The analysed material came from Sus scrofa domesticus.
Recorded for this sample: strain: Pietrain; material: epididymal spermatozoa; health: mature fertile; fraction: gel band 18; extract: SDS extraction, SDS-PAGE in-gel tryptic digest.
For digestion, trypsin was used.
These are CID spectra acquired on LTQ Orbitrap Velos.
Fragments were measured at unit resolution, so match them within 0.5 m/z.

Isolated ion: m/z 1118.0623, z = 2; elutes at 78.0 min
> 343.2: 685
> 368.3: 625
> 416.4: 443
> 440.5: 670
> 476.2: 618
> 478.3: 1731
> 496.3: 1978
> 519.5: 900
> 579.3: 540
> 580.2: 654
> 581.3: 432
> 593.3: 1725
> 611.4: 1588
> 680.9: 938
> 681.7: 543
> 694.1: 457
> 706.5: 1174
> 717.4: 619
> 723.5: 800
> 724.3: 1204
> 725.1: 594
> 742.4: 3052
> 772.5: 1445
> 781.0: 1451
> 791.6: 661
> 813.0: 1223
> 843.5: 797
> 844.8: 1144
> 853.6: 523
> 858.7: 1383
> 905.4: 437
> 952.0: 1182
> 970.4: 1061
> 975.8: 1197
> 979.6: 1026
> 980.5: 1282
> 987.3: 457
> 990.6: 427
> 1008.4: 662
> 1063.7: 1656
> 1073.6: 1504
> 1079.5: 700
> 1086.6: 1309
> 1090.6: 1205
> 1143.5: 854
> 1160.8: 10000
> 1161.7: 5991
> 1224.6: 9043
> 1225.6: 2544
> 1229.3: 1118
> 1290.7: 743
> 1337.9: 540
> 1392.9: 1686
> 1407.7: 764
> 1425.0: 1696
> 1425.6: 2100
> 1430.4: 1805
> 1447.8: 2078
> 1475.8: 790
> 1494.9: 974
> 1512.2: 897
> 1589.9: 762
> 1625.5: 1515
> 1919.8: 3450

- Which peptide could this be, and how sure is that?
  (-17.03)-QLGLTDLSSLPM(+15.99)HTYYVAAR
Conf.: 99%

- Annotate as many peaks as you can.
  {"y4": 416.4, "b5-H2O": 478.3, "b5": 496.3, "y5": 579.3, "b6-H2O": 593.3, "b6": 611.4, "b7-H2O": 706.5, "b7": 724.3, "y6": 742.4, "y14^2": 813.0, "y7": 843.5, "y8": 980.5, "b11-H2O": 1090.6, "y10": 1224.6, "y10 iso1": 1225.6, "y12-NH3": 1407.7, "b14-H2O": 1475.8}

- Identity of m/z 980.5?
  Peak at m/z 980.5, assigned y8: the last 8 residues (HTYYVAAR), charge 1+.

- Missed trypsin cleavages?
  No, none.

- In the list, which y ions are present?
  y4, y5, y6, y7, y8, y10 and y14.